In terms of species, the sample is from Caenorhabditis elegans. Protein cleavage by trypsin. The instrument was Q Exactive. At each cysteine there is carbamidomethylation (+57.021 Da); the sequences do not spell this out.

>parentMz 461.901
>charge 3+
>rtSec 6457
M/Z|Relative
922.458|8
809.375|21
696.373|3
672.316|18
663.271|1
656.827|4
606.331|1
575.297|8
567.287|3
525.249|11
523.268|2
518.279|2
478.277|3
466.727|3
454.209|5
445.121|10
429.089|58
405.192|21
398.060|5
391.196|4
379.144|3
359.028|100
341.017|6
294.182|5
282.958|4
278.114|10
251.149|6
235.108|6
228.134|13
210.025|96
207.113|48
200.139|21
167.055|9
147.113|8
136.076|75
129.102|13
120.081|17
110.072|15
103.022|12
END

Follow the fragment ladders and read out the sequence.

Charge 3+ and m/z 461.901 put the neutral mass of the precursor at 1382.681 Da.

With water plus a proton (19.018) as the starting point, the y ladder from the C-terminus reads:
y1 147.113: +128.095 = K
y2 294.182: +147.069 = F
y3 454.209: +160.027 = C(+57.02)
y4 525.249: +71.040 = A
y5 672.316: +147.067 = F
y6 809.375: +137.059 = H
y7 922.458: +113.083 = L/I
Final y -> MH+: 461.23 = residues not identified by this step

Putting the steps together: <gap 461.23>LHFACFK. This is not a full sequence. Leu and Ile weigh the same, so both are written L.

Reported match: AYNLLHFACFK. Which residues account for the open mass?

461.23 Da is AYNL, whose residues add up to 461.227.
The peptide's calculated mass is 1382.681 Da.

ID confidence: 99%
Peak labels: 110.072 imm H, 120.081 imm F, 129.102 y1-H2O, 136.076 imm Y, 147.113 y1, 200.139 internal NL-CO, 207.113 a2, 228.134 internal NL, 235.108 b2, 251.149 internal LH, 278.114 internal YN, 294.182 y2, 379.144 internal FAC, 391.196 internal YNL, 405.192 y6^2+, 454.209 y3, 478.277 internal NLLH, 518.279 y8^2+, 525.249 y4, 575.297 y9^2+, 656.827 y10^2+, 672.316 y5, 809.375 y6, 922.458 y7